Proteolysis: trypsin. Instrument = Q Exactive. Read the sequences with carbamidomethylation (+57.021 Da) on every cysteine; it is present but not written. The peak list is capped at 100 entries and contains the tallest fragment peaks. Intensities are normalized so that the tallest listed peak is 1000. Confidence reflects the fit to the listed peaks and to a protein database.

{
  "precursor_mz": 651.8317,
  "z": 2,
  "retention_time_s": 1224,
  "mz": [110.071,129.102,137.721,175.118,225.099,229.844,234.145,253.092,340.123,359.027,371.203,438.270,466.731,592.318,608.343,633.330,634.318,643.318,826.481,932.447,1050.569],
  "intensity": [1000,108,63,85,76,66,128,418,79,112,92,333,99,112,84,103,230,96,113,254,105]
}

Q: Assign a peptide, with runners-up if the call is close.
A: HDSHTILQHSK (high)

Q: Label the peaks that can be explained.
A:
- imm(H), 110.071
- y1-H2O, 129.102
- a2, 225.099
- y2, 234.145
- b2, 253.092
- b3, 340.123
- y3, 371.203
- b8^2, 466.731
- p-NH3^2, 643.318
- y7, 826.481
- b8, 932.447
- y9, 1050.569

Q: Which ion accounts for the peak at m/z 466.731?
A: The peak at m/z 466.731 is assigned to b8^2, which represents the first 8 residues (HDSHTILQ), charge 2+.

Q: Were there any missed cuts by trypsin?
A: There are none.